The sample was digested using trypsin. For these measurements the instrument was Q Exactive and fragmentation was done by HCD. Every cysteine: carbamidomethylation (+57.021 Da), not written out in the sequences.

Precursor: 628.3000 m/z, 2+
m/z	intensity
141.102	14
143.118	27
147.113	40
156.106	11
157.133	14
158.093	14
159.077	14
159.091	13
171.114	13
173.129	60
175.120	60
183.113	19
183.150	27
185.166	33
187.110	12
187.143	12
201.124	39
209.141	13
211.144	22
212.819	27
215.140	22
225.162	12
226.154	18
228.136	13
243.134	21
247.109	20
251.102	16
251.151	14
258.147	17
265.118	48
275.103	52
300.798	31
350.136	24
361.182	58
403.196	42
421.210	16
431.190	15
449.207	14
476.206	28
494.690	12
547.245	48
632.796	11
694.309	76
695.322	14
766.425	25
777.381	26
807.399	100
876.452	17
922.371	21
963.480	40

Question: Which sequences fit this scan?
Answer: EYGVIFAN[Deamidated]GER [0.99]

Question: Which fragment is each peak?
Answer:
158.093  y1-NH3
175.120  y1
265.118  a2
275.103  b2-H2O
350.136  b3
361.182  y3
421.210  a4
431.190  b4-H2O
449.207  b4
476.206  y4
547.245  y5
694.309  y6
807.399  y7
963.480  y9

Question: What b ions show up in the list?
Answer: b3 and b4.

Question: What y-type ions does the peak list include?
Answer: y1, y3, y4, y5, y6, y7 and y9.